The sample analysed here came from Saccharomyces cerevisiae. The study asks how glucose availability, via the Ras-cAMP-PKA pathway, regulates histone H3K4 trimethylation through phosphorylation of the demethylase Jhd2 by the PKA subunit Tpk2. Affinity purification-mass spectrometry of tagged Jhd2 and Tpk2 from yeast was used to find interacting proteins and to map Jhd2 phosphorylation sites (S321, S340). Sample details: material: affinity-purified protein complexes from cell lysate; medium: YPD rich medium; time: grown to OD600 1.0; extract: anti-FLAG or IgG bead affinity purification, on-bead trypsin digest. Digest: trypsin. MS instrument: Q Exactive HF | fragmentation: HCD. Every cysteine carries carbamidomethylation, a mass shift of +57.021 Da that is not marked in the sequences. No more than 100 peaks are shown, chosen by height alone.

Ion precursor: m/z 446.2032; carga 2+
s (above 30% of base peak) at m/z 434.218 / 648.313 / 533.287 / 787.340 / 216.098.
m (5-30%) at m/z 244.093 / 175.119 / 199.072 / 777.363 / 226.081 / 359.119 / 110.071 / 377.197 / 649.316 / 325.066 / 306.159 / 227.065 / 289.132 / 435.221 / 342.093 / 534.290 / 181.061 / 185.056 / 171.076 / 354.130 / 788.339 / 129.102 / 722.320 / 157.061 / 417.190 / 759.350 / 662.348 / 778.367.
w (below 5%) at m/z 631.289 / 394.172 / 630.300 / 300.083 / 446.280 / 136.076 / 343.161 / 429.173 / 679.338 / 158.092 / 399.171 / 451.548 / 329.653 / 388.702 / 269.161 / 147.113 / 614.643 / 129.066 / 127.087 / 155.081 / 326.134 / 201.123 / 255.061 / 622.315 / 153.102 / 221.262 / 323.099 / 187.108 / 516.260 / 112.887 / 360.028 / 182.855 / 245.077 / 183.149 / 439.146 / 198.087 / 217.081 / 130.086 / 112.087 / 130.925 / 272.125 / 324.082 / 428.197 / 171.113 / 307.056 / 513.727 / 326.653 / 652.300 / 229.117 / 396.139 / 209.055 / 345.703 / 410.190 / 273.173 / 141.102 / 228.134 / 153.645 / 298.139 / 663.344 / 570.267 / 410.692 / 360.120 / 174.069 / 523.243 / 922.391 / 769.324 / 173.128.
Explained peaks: 175.12: y1 | 306.16: y2 | 377.20: y3 | 434.22: y4 | 533.29: y5 | 648.31: y6 | 777.36: y7 | 244.09: b2 | 359.12: b3 | 158.09: y1-NH3 | 289.13: y2-NH3 | 417.19: y4-NH3 | 516.26: y5-NH3 | 630.30: y6-H2O | 631.29: y6-NH3 | 759.35: y7-H2O | 226.08: b2-H2O | 227.07: b2-NH3 | 342.09: b3-NH3 | 216.10: a2 | 129.07: GA internal | 217.08: ED-CO internal | 228.13: VGA internal | 245.08: ED internal | 272.13: DVG internal | 343.16: DVGA internal | 112.09: imm. R-NH3 | 360.12: b3 isotope | 435.22: y4 isotope | 534.29: y5 isotope | 649.32: y6 isotope | 778.37: y7 isotope
Peptide candidates:
* NEDVGAMR (0.99)
PTMs: none; Elemental formula: C34H58N12O14S; Calculated mass: 890.3916 Da; Share of listed intensity explained: 64%; Bonds covered: 7 of 7; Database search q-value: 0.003; Protein's organism: Saccharomyces cerevisiae; Specificity: one end was not made by the enzyme; Residues the ladder does not order: none